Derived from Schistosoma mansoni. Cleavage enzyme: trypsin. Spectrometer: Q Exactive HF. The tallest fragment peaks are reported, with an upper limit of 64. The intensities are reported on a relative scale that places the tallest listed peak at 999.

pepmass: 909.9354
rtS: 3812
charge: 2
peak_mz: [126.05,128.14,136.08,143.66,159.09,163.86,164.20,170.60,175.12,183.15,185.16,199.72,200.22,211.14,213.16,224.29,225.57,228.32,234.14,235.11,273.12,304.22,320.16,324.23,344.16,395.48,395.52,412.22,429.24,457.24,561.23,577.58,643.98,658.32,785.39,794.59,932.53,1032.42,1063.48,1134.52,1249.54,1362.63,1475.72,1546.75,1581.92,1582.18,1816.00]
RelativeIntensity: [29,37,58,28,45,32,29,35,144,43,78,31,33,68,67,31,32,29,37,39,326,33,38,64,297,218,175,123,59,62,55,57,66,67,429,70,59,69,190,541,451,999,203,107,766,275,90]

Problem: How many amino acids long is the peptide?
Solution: Residues: 16.

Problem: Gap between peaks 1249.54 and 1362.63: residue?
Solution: The residue matching the gap of 113.09 is leucine or isoleucine (L/I), residue mass 113.08.

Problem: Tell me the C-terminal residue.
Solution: R = arginine.

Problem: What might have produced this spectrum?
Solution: SGQAILDAYDYQAFTR
How sure: 99%

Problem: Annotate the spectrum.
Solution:
* 136.08 = Imm-Y
* 175.12 = y1+
* 235.11 = AY internal
* 273.12 = b3+
* 320.16 = AFT internal
* 344.16 = b4+
* 429.24 = a5+
* 457.24 = b5+
* 785.39 = y6+
* 1063.48 = y8+
* 1134.52 = y9+
* 1249.54 = y10+
* 1362.63 = y11+
* 1475.72 = y12+
* 1546.75 = y13+

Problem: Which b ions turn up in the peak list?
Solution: b3, b4 and b5.